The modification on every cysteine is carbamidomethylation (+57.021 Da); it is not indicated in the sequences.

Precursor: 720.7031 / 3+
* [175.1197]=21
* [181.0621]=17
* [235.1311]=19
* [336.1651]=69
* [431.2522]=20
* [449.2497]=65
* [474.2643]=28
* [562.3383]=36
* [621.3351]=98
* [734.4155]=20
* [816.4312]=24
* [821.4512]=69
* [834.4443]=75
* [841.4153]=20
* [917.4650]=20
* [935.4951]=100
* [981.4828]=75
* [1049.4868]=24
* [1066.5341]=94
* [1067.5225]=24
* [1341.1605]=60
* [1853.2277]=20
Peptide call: [Formyl]-LHGLIGTNM[Oxidation]IMNSIFGLER
Probability correct: 0.90
Close rivals: none in contention
Modifications: formylation on the N-terminus and oxidation on M9; Formula: C94H154N26O28S2; Precursor mass error: +0.3 ppm; Explained intensity: 78%; Bond coverage: 12 of 18; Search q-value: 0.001; Protein match: Cyclic di-AMP receptor B (darB, O31698); Location: 57-75; Protein's organism: Bacillus subtilis; Order not shown by the fragments: L1-G3, G6-N8, G16-E18
Identified fragments:
- y1, 175.1197
- y4, 474.2643
- y5, 621.3351
- y6, 734.4155
- y7, 821.4512
- y8, 935.4951
- y9, 1066.5341
- b3, 336.1651
- b4, 449.2497
- b5, 562.3383
- b8, 834.4443
- b9, 981.4828
- b8-H2O, 816.4312

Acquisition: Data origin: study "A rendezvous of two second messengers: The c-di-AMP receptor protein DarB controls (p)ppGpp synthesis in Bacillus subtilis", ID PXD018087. Material from Bacillus subtilis subsp. subtilis str. 168 was analysed. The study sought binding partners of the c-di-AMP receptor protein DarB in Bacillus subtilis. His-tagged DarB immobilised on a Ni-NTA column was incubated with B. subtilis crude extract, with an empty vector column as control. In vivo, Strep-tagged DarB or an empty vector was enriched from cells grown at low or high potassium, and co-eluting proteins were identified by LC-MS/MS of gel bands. Protease used: trypsin. The peptide ions were fragmented by HCD.